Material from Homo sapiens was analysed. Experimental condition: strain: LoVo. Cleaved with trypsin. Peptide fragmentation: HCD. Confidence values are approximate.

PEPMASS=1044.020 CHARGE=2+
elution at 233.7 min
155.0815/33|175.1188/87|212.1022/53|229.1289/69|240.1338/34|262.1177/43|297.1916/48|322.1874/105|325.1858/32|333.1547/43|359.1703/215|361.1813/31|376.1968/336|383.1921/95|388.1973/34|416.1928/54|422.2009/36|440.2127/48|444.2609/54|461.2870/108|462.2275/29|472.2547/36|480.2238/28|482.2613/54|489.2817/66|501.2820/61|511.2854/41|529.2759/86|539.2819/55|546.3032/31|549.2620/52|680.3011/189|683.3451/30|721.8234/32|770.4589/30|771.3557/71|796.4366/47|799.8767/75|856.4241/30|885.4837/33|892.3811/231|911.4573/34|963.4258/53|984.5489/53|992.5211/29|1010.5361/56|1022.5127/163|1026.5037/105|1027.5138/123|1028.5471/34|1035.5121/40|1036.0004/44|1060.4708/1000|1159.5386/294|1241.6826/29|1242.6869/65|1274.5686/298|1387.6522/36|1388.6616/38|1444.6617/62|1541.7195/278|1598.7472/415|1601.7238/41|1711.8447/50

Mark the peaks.
y1 175.1188
y3 361.1813
y4 462.2275
y5 549.2620
y6 680.3011
y8 892.3811
y9 963.4258
y10 1060.4708
y11 1159.5386
y12 1274.5686
y13 1387.6522
y14 1444.6617
y15 1541.7195
y16 1598.7472
y16++ 799.8767
y17 1711.8447
y17++ 856.4241
b2 229.1289
b3 376.1968
b4 489.2817
b5 546.3032
b2-NH3 212.1022
b3-NH3 359.1703
b4-NH3 472.2547
b5-NH3 529.2759
b7-NH3 683.3451
b8-NH3 796.4366
b9-NH3 911.4573
b10-NH3 1010.5361
a4 461.2870
int. GP 155.0815
int. IGPG 325.1858
int. PGID 383.1921
int. PGIDV 482.2613
y13 iso1 1388.6616

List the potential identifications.
(+43.01)-KGFIGPGIDVPAPDMSTGER
Posterior probability: 0.99

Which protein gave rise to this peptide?
Glutamate dehydrogenase 1, mitochondrial (GLUD1, P00367), residues 212 to 231.

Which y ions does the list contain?
y1, y3, y4, y5, y6, y8, y9, y10, y11, y12, y13, y14, y15, y16 and y17.

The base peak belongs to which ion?
mz=1060.4708; ion=y10; description=the last 10 residues (PAPDMSTGER), charge 1+

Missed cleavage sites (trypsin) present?
After K1; 1 in total.